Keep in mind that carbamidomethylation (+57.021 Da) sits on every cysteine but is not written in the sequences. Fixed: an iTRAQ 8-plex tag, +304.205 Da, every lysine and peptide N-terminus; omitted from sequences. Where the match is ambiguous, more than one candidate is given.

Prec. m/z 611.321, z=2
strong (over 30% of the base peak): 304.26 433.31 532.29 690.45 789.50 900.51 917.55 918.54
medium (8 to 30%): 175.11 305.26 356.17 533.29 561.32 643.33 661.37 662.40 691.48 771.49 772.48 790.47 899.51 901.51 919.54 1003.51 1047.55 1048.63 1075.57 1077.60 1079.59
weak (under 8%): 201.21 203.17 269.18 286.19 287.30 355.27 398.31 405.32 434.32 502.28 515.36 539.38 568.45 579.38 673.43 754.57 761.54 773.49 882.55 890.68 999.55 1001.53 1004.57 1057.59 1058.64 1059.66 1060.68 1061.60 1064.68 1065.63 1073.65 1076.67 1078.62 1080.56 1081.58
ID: QQEVEER
Est. probability: 98%
Formula: C43[13C]7H84N15[15N]O19; Calculated monoisotopic mass: 1220.6304 Da; Explained intensity: 59%; Cleavages seen: 4 of 6
Peak annotations: y1 (175.11), y2 (304.26), y4 (532.29), y5 (661.37), b2 (561.32), b3 (690.45), b5 (918.54), b6 (1047.55), y2-H2O (286.19), y4-NH3 (515.36), y5-H2O (643.33), b3-NH3 (673.43), b4-H2O (771.49), b4-NH3 (772.48), b5-H2O (900.51), a1 (405.32), a4 (761.54), b1 or y3 (433.31), y6 or b4 (789.50), b3 iso1 (691.48), b4-NH3 iso1 (773.49), b5 iso1 (919.54), b6 iso1 (1048.63)

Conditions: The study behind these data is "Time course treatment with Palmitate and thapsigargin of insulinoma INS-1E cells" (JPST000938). The sample was sourced from Rattus rattus. Experimental condition: material: INS-1E insulinoma cells; strain: INS-1E. Enzymatic digestion was performed using trypsin. Setup: LTQ Orbitrap Velos, CID. Fragment tolerance: 0.5 m/z.